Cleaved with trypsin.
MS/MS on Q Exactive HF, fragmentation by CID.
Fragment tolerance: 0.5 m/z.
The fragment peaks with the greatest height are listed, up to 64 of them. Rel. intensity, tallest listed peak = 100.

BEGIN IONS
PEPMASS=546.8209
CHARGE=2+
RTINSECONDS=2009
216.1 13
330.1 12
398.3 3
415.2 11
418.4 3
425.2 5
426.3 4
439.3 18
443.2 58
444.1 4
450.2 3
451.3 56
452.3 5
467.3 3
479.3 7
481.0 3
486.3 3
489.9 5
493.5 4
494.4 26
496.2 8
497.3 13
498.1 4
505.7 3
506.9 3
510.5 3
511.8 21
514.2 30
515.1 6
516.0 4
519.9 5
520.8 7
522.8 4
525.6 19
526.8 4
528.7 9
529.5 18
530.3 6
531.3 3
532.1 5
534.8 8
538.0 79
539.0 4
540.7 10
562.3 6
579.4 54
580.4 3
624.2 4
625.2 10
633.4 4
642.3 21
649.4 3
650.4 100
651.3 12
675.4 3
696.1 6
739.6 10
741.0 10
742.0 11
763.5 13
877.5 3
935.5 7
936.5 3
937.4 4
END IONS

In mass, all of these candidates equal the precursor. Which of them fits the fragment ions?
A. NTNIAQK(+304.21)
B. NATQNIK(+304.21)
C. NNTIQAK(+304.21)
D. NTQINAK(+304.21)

Answer: A, NTNIAQK(+304.21). Matches (b and y ions) = 12 for A, 5 for B, 8 for C and 7 for D.

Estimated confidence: 99%
Peak labels: y3 at 650.4 | precursor-H2O 2+ at 538.0 | b4 at 443.2 | y1 at 451.3 | y2 at 579.4 | b5 at 514.2 | b6 at 642.3 | y5 2+ at 439.3 | b5-NH3 at 497.3 | b2 at 216.1 | y4 at 763.5 | y3 iso1 at 651.3 | b3 at 330.1 | a4 at 415.2 | b6-NH3 at 625.2 | b5-H2O at 496.2 | y2-NH3 at 562.3 | b5 iso1 at 515.1 | y1 iso1 at 452.3 | b4-H2O at 425.2 | b6-H2O at 624.2 | b4 iso1 at 444.1 | b5-NH3 iso1 at 498.1 | y3-NH3 at 633.4 | y5 at 877.5 | y2 iso1 at 580.4 | a5 at 486.3